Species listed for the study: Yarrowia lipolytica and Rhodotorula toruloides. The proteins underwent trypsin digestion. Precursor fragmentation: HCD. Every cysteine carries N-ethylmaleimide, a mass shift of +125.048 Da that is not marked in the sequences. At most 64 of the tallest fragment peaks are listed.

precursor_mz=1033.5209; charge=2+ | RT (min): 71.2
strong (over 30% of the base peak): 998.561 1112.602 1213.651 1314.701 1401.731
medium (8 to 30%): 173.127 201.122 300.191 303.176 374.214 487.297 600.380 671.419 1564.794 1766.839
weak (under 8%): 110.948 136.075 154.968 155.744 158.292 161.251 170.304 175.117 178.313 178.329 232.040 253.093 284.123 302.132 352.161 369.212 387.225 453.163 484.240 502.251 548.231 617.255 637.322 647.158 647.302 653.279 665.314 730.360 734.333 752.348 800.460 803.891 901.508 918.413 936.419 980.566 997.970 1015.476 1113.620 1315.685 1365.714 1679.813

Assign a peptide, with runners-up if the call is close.
- SLVSDYSTTNPTEALLAQR (confidence 0.99)

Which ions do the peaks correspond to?
136.075 -> imm(Y), 173.127 -> a2, 175.117 -> y1, 201.122 -> b2, 284.123 -> int. VSD-H2O, 300.191 -> b3, 302.132 -> int. VSD, 303.176 -> y2, 369.212 -> b4-H2O, 374.214 -> y3, 387.225 -> b4, 453.163 -> int. SDYS, 484.240 -> b5-H2O, 487.297 -> y4, 502.251 -> b5, 600.380 -> y5, 637.322 -> a6, 647.302 -> b6-H2O, 665.314 -> b6, 671.419 -> y6, 734.333 -> b7-H2O, 752.348 -> b7, 800.460 -> y7, 901.508 -> y8, 936.419 -> b9-H2O, 998.561 -> y9, 1112.602 -> y10, 1213.651 -> y11, 1314.701 -> y12, 1401.731 -> y13, 1564.794 -> y14, 1679.813 -> y15, 1766.839 -> y16